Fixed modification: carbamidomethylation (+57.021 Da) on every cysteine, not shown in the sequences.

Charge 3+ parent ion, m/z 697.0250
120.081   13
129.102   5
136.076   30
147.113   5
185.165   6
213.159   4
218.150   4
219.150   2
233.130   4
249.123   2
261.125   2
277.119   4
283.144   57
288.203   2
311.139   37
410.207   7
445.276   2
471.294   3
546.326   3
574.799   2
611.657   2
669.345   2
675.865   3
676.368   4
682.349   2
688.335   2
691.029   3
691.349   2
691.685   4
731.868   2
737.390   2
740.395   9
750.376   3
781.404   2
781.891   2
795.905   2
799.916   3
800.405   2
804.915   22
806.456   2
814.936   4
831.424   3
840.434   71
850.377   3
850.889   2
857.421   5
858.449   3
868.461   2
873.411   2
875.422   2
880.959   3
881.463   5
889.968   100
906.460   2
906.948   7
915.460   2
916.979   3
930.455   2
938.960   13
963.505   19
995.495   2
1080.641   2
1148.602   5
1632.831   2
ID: YFVAEETERGTFLTNLAK (0.99)
Formula: C95H145N23O30
Backbone bonds with an ion: 9 of 17
Measured neutral mass: 2088.053 Da
Order not shown by the fragments: E6-L13, N15-L16
Interpreted peaks:
120.081 immonium F
129.102 y1-H2O
136.076 immonium Y
147.113 y1
218.150 y2
249.123 int(TF)
283.144 a2
311.139 b2
410.207 b3
445.276 y4
546.326 y5
691.349 parent-NH3^3
691.685 parent-NH3^3 iso1
740.395 y13^2
795.905 y14-H2O^2
804.915 y14^2
831.424 y15-H2O^2
840.434 y15^2
880.959 y16-H2O^2
881.463 y16-H2O^2 iso1
889.968 y16^2
963.505 y17^2

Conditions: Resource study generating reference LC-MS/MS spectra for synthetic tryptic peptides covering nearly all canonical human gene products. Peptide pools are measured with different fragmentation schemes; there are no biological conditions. The sample: run type: standard. Ion dissociation was performed by HCD. The peptides are synthetic standards.